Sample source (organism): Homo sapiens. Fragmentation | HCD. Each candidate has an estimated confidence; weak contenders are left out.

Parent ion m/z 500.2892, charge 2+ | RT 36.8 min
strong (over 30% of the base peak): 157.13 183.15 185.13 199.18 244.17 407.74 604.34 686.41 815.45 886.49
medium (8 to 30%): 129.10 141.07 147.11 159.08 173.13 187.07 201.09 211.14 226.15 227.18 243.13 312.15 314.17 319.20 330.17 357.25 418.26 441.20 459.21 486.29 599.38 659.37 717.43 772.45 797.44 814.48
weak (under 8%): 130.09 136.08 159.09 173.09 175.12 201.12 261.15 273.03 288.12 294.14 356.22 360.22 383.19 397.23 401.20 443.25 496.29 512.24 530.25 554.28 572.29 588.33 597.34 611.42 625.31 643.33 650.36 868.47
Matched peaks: 147.11 [y1 +K], 244.17 [y2 +P], 357.25 [y3 +L], 486.29 [y4 +E], 599.38 [y5 +L], 686.41 [y6 +S], 815.45 [y7 +E], 886.49 [y8 +A], 185.13 [b2 +LA], 314.17 [b3 +E], 401.20 [b4 +S], 643.33 [b6 +LE], 129.10 [y1-H2O], 130.09 [y1-NH3], 226.15 [y2-H2O], 797.44 [y7-H2O], 868.47 [y8-H2O], 383.19 [b4-H2O], 157.13 [a2], 173.09 [internal-AE-CO], 173.13 [internal-SL-CO], 183.15 [internal-LP-CO], 201.09 [internal-AE], 201.12 [internal-SL], 211.14 [internal-LP], 243.13 [internal-LE], 288.12 [internal-AES], 312.15 [internal-ESL-H2O], 330.17 [internal-ESL], 356.22 [internal-LEL], 443.25 [internal-SLEL], 459.21 [internal-ESLE]
Match: LAESLELPK
Conf.: near certain, 99%
PTMs: none
Elemental formula: C45H78N10O15
Calculated monoisotopic mass: 998.5648 Da
Precursor error: -1.0 ppm
Share of listed intensity explained: 67%
Cleavages seen: 8 of 8
Protein match: Fanconi anemia group E protein (FANCE, Q9HB96)
Taxon: Homo sapiens